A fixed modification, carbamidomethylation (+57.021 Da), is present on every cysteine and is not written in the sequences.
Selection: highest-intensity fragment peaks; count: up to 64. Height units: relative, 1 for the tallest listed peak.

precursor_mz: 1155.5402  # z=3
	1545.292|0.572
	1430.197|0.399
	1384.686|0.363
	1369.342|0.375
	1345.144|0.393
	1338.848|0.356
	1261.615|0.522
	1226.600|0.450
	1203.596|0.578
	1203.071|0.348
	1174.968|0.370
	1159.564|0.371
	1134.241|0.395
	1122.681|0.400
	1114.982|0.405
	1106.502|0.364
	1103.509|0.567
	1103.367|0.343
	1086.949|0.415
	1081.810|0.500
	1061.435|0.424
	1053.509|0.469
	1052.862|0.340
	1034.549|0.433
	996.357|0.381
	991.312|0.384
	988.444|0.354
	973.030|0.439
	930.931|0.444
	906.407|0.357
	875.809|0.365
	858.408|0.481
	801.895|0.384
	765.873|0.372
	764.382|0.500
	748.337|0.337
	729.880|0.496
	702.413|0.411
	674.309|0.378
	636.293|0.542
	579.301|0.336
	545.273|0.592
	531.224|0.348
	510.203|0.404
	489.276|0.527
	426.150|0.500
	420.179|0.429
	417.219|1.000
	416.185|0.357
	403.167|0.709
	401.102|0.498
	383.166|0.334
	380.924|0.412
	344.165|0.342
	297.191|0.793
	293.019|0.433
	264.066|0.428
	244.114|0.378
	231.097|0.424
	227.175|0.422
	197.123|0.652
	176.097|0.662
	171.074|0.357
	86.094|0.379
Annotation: 417.219: y3, 545.273: y4, 674.309: y5, 764.382: y12(2+), 1384.686: b14, 86.094: L/I immonium
Matches: {"DM[Oxidation]VGSGALDAQPLLDYFQPVTQWLEEQNQR": "60%"}
Precursor neutral mass: 3463.599 Da

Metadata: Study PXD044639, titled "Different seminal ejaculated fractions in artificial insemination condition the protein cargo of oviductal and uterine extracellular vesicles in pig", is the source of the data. The sample was sourced from Sus scrofa domesticus. Experimental condition: strain: Large White x Landrace crossbred sows; time: day 6 after onset of estrus or insemination; method: Agilent 6550 Q-TOF, reversed-phase C18, positive ESI, auto MS/MS. The peptides come from proteins digested with trypsin. Fragmentation was done with CID.